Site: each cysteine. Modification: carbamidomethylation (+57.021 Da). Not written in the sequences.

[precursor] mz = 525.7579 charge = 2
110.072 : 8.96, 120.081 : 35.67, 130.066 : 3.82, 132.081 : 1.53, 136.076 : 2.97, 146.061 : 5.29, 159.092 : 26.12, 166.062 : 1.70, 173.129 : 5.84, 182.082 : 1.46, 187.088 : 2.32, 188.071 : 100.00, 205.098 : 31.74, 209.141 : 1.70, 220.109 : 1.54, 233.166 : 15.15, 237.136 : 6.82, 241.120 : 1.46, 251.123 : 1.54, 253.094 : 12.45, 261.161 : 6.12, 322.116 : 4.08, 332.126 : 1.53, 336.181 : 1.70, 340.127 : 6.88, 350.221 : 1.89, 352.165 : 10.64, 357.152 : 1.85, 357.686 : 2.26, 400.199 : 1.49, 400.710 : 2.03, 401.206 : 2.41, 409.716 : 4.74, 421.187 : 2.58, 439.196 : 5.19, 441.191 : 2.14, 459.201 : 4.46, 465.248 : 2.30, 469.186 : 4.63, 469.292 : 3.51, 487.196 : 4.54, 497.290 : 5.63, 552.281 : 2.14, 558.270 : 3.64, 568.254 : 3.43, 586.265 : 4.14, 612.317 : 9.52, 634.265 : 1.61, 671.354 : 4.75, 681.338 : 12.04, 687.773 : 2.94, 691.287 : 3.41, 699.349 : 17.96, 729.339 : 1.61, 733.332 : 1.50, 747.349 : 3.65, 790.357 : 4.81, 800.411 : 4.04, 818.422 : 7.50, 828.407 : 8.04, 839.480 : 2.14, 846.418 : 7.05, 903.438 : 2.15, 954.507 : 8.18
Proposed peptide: FLVHDSFW
Estimated probability: 99%
Monoisotopic mass: 1049.4971 Da; Mass error: +4.0 ppm; From protein: Basement membrane-specific heparan sulfate proteoglycan core protein (HSPG2, P98160); Precursor neutral mass: 1049.501 Da; Termini: one end was not made by the enzyme; Residues whose order the peaks leave open: none
Marked peaks: 110.072 (imm. H) | 120.081 (imm. F) | 159.092 (imm. W) | 187.088 (y1-H2O+) | 205.098 (y1+) | 209.141 (int(VH-CO)) | 233.166 (a2+) | 237.136 (int(VH)) | 253.094 (int(HD)) | 261.161 (b2+) | 322.116 (int(HDS-H2O)) | 340.127 (int(HDS)) | 350.221 (int(LVH)) | 352.165 (y2+) | 421.187 (y3-H2O+) | 439.196 (y3+) | 465.248 (int(LVHD)) | 469.292 (a4+) | 487.196 (int(HDSF)) | 497.290 (b4+) | 612.317 (b5+) | 671.354 (a6+) | 681.338 (b6-H2O+) | 691.287 (y5+) | 699.349 (b6+) | 790.357 (y6+) | 818.422 (a7+) | 828.407 (b7-H2O+) | 846.418 (b7+) | 903.438 (y7+)

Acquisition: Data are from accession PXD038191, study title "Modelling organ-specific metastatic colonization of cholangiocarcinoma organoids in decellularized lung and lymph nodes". Taxon: Homo sapiens. Recorded for this sample: material: decellularized lung tissue. The digest was prepared with trypsin. Fragment spectra were generated by HCD and measured on Orbitrap Fusion Lumos.